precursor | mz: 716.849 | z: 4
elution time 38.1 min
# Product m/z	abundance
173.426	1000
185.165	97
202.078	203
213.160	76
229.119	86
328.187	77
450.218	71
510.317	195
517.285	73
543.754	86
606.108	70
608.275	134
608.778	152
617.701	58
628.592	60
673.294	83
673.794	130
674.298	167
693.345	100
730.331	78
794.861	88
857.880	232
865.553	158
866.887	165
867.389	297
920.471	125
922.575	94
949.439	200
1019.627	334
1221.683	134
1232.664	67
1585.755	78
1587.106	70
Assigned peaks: 450.218 (y(4)); 693.345 (y(6) +KD); 920.471 (y(8) +NL); 517.285 (y(9)²⁺ +I); 673.294 (b(6)); 949.439 (b(8) +LY); 543.754 (b(9)²⁺ +H); 608.275 (b(10)²⁺ +E); 673.794 (b(11)²⁺ +M); 730.331 (b(12)²⁺ +I); 794.861 (b(13)²⁺ +E); 866.887 (b(15)²⁺ +SG); 857.880 (b(15)-H2O²⁺); 608.778 (b(10)²⁺ iso1); 674.298 (b(11)²⁺ iso1); 867.389 (b(15)²⁺ iso1)
Peptide: TREGNDLYHEMIESGVINLKDDTSK (prob. 99%)
Theoretical neutral mass: 2863.3658 Da; Matched intensity: 43%; Backbone bonds with an ion: 12 of 24; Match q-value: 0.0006; Order taken from the database: T1-D6, L7-Y8, S14-G15, N18-L19, K20-D21, D22-K25

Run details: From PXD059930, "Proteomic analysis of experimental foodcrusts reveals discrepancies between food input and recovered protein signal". Protein cleavage by trypsin. MS/MS on Orbitrap Fusion, fragmentation by HCD.